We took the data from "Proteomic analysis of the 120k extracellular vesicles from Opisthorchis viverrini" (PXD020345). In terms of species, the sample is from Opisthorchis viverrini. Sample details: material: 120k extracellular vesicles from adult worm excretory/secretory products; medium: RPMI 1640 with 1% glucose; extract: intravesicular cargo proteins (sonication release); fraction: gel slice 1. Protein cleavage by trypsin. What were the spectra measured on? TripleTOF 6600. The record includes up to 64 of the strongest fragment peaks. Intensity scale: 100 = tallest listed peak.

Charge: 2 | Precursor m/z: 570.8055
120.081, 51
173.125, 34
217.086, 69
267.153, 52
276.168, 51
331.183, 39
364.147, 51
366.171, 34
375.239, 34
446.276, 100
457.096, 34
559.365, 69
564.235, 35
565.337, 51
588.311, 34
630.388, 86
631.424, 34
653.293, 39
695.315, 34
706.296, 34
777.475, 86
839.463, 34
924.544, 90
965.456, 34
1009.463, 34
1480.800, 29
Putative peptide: SEFFALAVTR, probability 0.99
Chemical formula: C53H81N13O15
Matched intensity: 57%
Bond coverage: 7 of 9
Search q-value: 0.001
Observed mass: 1139.596 Da
Residues whose order the peaks leave open: S1-E2, T9-R10
Assignments: 276.168 -> y(2), 375.239 -> y(3), 446.276 -> y(4), 559.365 -> y(5), 630.388 -> y(6), 777.475 -> y(7), 924.544 -> y(8), 217.086 -> b(2), 364.147 -> b(3), 564.235 -> b(5)-H2O, 120.081 -> immonium F